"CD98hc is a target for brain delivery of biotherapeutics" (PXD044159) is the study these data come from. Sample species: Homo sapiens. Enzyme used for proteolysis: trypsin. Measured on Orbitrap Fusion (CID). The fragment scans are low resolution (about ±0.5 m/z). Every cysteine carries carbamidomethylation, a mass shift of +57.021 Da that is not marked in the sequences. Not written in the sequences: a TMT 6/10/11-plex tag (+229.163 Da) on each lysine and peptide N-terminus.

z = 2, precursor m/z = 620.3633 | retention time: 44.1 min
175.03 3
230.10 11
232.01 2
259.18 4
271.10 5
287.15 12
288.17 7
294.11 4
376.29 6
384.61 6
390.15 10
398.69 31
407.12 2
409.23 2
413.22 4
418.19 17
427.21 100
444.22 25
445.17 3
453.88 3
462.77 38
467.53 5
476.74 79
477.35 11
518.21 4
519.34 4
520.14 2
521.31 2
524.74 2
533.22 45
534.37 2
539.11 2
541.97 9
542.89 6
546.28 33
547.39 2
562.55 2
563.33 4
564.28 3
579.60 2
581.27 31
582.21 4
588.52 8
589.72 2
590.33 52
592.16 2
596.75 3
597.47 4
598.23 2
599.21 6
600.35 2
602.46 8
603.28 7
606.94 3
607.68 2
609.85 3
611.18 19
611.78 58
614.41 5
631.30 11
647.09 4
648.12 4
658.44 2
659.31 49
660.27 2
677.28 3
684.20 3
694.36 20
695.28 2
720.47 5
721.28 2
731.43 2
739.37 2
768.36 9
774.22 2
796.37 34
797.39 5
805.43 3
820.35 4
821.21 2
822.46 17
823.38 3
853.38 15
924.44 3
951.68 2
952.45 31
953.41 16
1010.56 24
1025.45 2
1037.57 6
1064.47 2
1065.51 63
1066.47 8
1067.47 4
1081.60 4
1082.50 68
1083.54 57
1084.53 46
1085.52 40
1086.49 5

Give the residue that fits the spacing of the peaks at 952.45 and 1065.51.
Peak-to-peak difference 113.06; matches leucine or isoleucine (L/I), residue mass 113.08.

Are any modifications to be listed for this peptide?
No modification to report.

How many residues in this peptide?
Number of residues: 9.

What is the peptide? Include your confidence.
GMQLHGVLR (99%)

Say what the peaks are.
* 427.21 = b6^2 or y4-NH3
* 476.74 = b7^2
* 1065.51 = b8
* 611.78 = precursor-H2O^2
* 659.31 = b4
* 533.22 = b8^2
* 796.37 = b5
* 546.28 = b3
* 398.69 = b5^2
* 581.27 = y5
* 952.45 = b7
* 444.22 = y4
* 694.36 = y6
* 822.46 = y7
* 418.19 = b2
* 853.38 = b6
* 287.15 = b1
* 631.30 = a4
* 477.35 = y8^2
* 390.15 = a2
* 768.36 = a5
* 1066.47 = b8 iso1
* 288.17 = y2
* 1037.57 = a8
* 271.10 = y2-NH3
* 797.39 = b5 iso1
* 518.21 = a3
* 259.18 = a1
* 582.21 = y5 iso1
* 175.03 = y1
* 924.44 = a7
* 823.38 = y7 iso1
* 805.43 = y7-NH3
* 445.17 = y4 iso1
* 660.27 = b4 iso1
* 695.28 = y6 iso1
* 547.39 = b3 iso1

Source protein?
Extended synaptotagmin-1 (ESYT1, Q9BSJ8), residues 236 to 244.

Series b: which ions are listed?
b1, b2, b3, b4, b5, b6, b7 and b8.

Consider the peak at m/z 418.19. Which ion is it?
m/z 418.19 is assigned as b2, that is, the first 2 residues (GM), charge 1+.

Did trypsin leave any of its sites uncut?
There are none.